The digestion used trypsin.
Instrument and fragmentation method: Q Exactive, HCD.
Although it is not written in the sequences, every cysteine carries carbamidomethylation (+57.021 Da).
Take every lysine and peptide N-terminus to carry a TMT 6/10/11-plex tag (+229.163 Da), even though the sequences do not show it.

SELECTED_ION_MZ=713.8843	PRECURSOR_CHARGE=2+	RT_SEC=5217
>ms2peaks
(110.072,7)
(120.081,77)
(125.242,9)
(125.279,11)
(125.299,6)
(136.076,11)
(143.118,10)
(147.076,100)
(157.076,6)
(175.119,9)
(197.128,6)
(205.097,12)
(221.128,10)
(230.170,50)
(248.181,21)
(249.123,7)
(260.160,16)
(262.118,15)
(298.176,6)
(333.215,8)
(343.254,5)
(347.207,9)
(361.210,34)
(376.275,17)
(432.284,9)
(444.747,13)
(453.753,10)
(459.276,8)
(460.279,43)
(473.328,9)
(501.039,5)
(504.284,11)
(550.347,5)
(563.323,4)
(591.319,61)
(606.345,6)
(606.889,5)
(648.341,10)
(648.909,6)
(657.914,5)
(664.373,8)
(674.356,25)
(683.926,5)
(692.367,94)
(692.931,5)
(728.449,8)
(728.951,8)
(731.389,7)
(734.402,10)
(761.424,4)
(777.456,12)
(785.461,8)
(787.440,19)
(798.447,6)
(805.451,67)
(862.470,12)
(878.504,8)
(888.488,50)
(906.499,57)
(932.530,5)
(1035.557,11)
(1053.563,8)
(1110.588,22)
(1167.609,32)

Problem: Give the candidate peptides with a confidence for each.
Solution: MVMTLTFGGIQ
Match probability: 99%

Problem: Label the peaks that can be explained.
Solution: 147.076 y1+, 260.160 y2+, 361.210 b1+, 460.279 b2+, 591.319 b3+, 692.367 b4+, 805.451 b5+, 906.499 b6+, 1053.563 b7+, 1110.588 b8+, 1167.609 b9+, 674.356 b4-H2O+, 787.440 b5-H2O+, 888.488 b6-H2O+, 1035.557 b7-H2O+, 333.215 a1+, 432.284 a2+, 563.323 a3+, 664.373 a4+, 777.456 a5+, 878.504 a6+, 205.097 internal-FG, 221.128 internal-TF-CO, 249.123 internal-TF, 262.118 internal-FGG, 120.081 immonium F, 230.170 tag ion

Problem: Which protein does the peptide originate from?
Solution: Cellular retinoic acid-binding protein 1 (fabp7a, A0A8C5F734), residues 114 to 124.

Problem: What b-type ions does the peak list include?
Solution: b1, b2, b3, b4, b5, b6, b7, b8 and b9.

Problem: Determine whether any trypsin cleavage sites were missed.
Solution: Count: 0.

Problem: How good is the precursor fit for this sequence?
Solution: The expected m/z is 713.8854, making the error -1.6 ppm.